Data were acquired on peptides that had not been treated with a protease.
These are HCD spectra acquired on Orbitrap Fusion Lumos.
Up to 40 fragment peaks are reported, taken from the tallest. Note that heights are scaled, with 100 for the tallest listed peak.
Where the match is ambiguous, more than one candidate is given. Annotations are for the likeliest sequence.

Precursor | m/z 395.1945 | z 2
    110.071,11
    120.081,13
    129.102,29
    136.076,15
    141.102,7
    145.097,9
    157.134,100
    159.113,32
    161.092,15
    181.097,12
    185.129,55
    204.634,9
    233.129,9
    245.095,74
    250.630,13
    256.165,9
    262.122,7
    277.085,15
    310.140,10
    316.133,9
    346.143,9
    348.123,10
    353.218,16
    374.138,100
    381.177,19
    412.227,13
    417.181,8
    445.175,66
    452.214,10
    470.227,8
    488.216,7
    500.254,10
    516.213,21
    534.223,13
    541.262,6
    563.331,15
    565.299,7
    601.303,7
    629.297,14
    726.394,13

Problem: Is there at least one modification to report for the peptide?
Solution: Yes, specifically oxidation on M5.

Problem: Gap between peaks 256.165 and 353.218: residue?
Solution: The separation is 97.053, consistent with proline (P) at residue mass 97.053.

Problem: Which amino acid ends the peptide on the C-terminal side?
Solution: It is alanine (A).

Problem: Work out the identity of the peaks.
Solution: {"157.134": "a2", "161.092": "y2", "185.129": "b2", "256.165": "b3", "316.133": "internal-APM[+15.9949]", "348.123": "internal-M[+15.9949]EA", "353.218": "b4", "374.138": "internal-PM[+15.9949]E", "445.175": "internal-APM[+15.9949]E", "470.227": "y5-CH4SO", "500.254": "b5", "516.213": "y5-H2O", "534.223": "y5", "541.262": "y6-CH4SO", "565.299": "b6-CH4SO", "601.303": "a6", "629.297": "b6"}

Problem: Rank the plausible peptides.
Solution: ALAPM[+15.9949]EAA (99%)

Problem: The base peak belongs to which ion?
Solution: Identity of m/z 157.134: a2 - the first 2 residues (AL), charge 1+, minus CO.

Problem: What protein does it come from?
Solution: Solute carrier family 25 member 3 (SLC25A3, Q00325), residues 179 to 186.

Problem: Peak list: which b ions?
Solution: b2, b3, b4, b5 and b6.

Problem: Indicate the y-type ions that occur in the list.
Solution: y2 and y5.